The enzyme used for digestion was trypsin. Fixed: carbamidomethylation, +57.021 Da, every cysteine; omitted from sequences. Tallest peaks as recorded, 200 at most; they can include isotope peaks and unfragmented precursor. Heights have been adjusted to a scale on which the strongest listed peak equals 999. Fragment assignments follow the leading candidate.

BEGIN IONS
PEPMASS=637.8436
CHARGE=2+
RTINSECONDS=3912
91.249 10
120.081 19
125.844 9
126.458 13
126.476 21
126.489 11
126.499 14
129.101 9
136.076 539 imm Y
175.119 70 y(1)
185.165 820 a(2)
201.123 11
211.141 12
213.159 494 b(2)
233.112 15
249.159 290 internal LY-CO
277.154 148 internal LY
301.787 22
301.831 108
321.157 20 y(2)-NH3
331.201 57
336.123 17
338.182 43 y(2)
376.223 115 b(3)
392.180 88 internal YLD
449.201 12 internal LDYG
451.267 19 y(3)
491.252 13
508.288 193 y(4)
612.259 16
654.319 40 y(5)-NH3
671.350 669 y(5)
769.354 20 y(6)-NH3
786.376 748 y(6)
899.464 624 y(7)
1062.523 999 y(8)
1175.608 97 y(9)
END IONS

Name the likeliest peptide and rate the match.
VLYLDYGLYR - confident, 99%

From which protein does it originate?
Rhamnogalacturonase A/B/Epimerase-like pectate lyase domain-containing protein (SMACR_03480, A0A8S8ZWV1), residues 423 to 432.

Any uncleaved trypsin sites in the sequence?
None.

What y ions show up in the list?
y1, y2, y3, y4, y5, y6, y7, y8 and y9.

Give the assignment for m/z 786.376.
Peak m/z 786.376 -> y(6): the last 6 residues (DYGLYR), charge 1+.